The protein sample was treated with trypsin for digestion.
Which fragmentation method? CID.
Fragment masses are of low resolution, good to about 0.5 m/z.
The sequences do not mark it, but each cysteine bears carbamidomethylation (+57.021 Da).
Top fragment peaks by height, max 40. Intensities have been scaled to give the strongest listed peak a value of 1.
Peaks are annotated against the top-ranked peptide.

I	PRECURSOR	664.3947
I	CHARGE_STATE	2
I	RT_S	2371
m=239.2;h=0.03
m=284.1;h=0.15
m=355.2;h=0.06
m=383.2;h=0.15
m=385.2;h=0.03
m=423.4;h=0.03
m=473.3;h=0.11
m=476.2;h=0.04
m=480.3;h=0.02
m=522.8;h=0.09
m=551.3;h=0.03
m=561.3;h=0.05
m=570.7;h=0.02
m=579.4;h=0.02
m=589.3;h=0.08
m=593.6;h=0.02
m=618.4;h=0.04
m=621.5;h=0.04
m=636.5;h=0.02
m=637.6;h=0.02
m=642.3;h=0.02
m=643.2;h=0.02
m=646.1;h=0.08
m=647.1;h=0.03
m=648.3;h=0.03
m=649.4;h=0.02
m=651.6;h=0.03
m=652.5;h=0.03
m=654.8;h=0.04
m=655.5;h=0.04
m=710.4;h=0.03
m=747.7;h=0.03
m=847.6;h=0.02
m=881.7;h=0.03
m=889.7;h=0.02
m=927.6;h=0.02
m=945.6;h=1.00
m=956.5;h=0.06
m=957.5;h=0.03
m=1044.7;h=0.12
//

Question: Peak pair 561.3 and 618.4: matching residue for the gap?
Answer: That is a gap of 57.1, so it matches glycine (G) (residue mass 57.0).

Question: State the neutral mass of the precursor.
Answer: 1326.775 Da [(m/z − 1.00728) × 2].

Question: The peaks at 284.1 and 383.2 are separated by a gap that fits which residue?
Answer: The interval measures 99.1 and matches valine (V), residue mass 99.1.

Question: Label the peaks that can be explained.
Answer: y5 at 561.3, y6 +G at 618.4, y9 +PTE at 945.6, y9^2+ at 473.3, y10 +V at 1044.7, y10^2+ at 522.8, b3 +GLI at 284.1, b4 +V at 383.2, b5 +P at 480.3, b7 +TE at 710.4, y9-18 at 927.6, a4 at 355.2, parent-18^2+ at 655.5

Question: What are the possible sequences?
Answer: GLIVPTEGSITIK (almost certain)

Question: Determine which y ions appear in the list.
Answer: y5, y6, y9 and y10.

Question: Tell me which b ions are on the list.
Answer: b3, b4, b5 and b7.